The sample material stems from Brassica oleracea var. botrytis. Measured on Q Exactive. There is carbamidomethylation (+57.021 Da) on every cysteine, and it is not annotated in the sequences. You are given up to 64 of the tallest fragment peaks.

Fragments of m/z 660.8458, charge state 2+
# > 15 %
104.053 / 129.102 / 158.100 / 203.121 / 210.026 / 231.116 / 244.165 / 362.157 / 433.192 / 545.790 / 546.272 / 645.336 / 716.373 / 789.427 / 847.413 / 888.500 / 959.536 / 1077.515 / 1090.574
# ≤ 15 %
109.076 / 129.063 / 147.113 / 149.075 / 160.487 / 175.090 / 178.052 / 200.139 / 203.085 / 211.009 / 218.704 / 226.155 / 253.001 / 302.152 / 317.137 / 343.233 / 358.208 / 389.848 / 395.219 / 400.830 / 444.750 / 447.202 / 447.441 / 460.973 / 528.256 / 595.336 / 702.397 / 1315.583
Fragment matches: 104.053: imm(M), 129.102: y(1)-H2O+, 147.113: y(1)+, 175.090: internal MA-CO, 200.139: internal AK, 203.085: internal MA, 203.121: a(2)+, 226.155: y(2)-H2O+, 231.116: b(2)+, 244.165: y(2)+, 302.152: internal VMA, 343.233: y(3)+, 362.157: b(3)+, 395.219: y(7)++, 433.192: b(4)+, 444.750: y(8)++, 447.202: internal SCAK, 545.790: y(10)++, 702.397: y(6)+, 789.427: y(7)+, 888.500: y(8)+, 959.536: y(9)+, 1077.515: b(10)+, 1090.574: y(10)+
ID: MVMAVSCAKVPK, firm
PTMs: only the fixed ones
Mass error: +0.5 ppm
Bonds covered: 8 of 11
Precursor neutral mass: 1319.677 Da